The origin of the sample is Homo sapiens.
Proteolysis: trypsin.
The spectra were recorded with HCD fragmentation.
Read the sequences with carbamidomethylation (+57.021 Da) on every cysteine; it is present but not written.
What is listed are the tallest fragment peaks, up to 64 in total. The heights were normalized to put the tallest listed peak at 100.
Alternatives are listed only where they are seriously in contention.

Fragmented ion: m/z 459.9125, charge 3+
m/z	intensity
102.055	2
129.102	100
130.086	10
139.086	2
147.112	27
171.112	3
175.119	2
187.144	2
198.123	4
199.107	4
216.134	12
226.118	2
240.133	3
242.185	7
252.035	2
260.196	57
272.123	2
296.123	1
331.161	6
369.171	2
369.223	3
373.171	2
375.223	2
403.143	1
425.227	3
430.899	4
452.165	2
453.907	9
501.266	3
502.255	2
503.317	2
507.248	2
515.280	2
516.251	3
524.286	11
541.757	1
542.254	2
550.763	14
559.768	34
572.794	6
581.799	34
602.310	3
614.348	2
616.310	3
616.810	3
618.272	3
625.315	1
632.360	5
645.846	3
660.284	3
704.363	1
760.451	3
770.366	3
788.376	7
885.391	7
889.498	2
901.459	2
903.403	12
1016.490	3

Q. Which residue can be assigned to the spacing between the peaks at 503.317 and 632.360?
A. With a residue mass of 129.043, glutamate (E) matches the gap of 129.043.

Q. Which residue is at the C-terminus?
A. K = lysine.

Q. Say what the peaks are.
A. 102.055 (imm(E)), 129.102 (y1-H2O), 130.086 (y1-NH3), 147.112 (y1), 198.123 (b2-H2O), 199.107 (b2-NH3), 216.134 (b2), 242.185 (y2-H2O), 260.196 (y2), 331.161 (b3), 373.171 (int(EKD)), 375.223 (y3), 403.143 (int(DGTE)), 430.899 (y11+++), 453.907 (prec-H2O+++), 501.266 (int(KEKD)), 502.255 (b9++), 503.317 (y4), 515.280 (y9-H2O++), 524.286 (y9++), 550.763 (b10-H2O++), 559.768 (b10++), 572.794 (y10-H2O++), 581.799 (y10++), 614.348 (y5-H2O), 616.310 (b11++), 616.810 (b11++ M+1), 618.272 (b6), 632.360 (y5), 645.846 (y11++), 760.451 (y6), 889.498 (y7)

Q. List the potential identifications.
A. SKDGTEKEKDIK (99%)